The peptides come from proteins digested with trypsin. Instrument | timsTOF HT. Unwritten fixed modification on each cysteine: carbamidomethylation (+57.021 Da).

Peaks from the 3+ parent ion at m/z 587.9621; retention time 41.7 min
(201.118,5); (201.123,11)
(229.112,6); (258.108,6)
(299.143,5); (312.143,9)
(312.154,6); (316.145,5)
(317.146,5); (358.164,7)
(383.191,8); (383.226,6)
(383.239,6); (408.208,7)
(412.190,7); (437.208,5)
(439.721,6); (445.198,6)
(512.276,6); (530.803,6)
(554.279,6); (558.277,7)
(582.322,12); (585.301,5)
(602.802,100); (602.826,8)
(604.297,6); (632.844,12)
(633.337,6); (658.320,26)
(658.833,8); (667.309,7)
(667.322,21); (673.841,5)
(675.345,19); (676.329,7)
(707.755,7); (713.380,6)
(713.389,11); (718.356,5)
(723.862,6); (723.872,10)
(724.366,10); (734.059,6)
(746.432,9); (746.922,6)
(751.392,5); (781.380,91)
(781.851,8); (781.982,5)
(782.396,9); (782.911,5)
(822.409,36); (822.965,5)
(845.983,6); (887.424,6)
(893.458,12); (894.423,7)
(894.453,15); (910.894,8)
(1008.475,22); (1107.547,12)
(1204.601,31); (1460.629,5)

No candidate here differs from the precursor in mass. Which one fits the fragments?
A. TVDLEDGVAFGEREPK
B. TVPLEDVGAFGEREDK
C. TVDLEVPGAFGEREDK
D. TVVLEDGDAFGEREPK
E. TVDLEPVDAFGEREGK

Choice E, TVDLEPVDAFGEREGK. b and y ions matched in the spectrum: 8 for A, 6 for B, 10 for C, 2 for D and 14 for E.

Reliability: 0.99
Marked peaks:
b2 201.123
int PVD 312.154
b3 316.145
int DLE 358.164
int PVDA 383.191
y10^2 554.279
b5 558.277
y11^2 602.802
y6-NH3 658.320
y12^2 667.322
y6 675.345
y13^2 723.862
y13^2 13C 724.366
y14^2 781.380
y7 822.409
y8 893.458
y9 1008.475
y10 1107.547
y11 1204.601